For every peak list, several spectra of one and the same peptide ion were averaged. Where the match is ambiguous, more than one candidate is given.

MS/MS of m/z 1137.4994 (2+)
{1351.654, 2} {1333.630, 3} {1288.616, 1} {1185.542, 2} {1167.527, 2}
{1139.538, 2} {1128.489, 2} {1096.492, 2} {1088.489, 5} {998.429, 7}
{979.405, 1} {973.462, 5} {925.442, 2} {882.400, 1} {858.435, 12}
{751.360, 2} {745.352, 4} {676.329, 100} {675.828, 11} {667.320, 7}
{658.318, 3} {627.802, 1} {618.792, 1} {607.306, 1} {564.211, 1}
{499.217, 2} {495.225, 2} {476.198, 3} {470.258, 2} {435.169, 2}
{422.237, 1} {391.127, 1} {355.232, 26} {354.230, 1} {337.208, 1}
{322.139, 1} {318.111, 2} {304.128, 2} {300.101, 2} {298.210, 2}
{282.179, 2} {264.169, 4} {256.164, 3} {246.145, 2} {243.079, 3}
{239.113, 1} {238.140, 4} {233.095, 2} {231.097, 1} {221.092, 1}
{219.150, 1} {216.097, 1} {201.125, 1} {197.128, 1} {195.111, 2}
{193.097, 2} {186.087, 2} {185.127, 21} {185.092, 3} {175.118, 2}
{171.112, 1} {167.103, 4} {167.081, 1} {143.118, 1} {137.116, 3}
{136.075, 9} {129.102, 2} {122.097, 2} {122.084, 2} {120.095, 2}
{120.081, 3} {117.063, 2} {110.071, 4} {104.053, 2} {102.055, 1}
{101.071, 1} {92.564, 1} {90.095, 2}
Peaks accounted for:
102.055: a1
104.053: Imm-M
136.075: Imm-Y
143.118: int VA-CO
171.112: int VA
185.127: y1
193.097: int GY-CO
201.125: int LS
221.092: int GY
231.097: int TE
233.095: a2
243.079: b2-H2O
256.164: y2
264.169: int PR(+10)
300.101: b3-H2O
304.128: int GYT-H2O
318.111: b3
322.139: int GYT
355.232: y3
391.127: int SGMD
470.258: y4
564.211: b5-H2O
607.306: int PR(+10)DDL
618.792: y11-H2O 2+
627.802: y11 2+
658.318: y6
667.320: y12-H2O 2+
676.329: y12 2+
745.352: y7
858.435: y8
973.462: y9
1088.489: y10
1128.489: precursor-H2O 2+
1333.630: y12-H2O
1351.654: y12
Putative peptide: EMGYTEPDPR(+10)DDLSGMDVAR(+10) (99%)
Formula: C80[13C]12H144N18[15N]8O36S2
Theoretical neutral mass: 2272.9843 Da
Intensity explained: 71%
Bonds covered: 12 of 19
Source protein: Bifunctional aspartokinase/homoserine dehydrogenase 1 (thrA, P00561)
Location: 662-681
Taxon: Escherichia coli

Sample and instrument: Material from Escherichia coli was analysed. For these spectra the fragmentation method was HCD.